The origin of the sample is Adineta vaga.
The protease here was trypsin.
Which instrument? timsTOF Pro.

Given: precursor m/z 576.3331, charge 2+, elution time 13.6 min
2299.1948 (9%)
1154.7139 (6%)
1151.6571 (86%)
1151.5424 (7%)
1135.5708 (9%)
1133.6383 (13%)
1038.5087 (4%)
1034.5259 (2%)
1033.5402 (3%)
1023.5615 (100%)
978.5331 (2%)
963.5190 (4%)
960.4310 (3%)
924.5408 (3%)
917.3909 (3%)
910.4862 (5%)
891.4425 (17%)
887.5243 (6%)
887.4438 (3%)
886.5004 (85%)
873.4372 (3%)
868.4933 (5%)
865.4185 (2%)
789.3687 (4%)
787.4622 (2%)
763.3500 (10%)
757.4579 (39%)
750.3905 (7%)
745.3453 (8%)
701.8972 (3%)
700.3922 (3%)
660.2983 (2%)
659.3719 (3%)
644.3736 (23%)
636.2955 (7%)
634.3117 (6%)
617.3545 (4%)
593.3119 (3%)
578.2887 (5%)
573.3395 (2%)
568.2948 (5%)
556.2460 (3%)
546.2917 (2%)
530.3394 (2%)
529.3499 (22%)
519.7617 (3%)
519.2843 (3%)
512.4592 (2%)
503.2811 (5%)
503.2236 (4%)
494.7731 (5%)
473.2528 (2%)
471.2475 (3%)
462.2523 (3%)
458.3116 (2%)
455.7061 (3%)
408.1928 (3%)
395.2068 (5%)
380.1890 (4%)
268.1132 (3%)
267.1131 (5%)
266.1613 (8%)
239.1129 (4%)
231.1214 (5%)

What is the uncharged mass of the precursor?
1150.652 Da, obtained as 2 × (m/z − 1.00728).

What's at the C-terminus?
Arginine, written R.

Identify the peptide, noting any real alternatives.
KHEIDAAIVR
Estimated probability: 0.99
Alternatives: none close

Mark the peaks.
* 1023.56 = y9
* 1151.66 = prec
* 886.50 = y8
* 757.46 = y7
* 644.37 = y6
* 529.35 = y5
* 266.16 = b2
* 868.49 = y8-H2O
* 395.21 = b3
* 503.28 = y9-H2O++
* 458.31 = y4

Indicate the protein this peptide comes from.
Cullin family profile domain-containing protein (EDS130_LOCUS14732, A0A814GLR7, Adineta ricciae), residues 723 to 732; number of other genes with the same peptide: 7.

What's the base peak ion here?
The peak at m/z 1023.5615 is y9: the last 9 residues (HEIDAAIVR), charge 1+.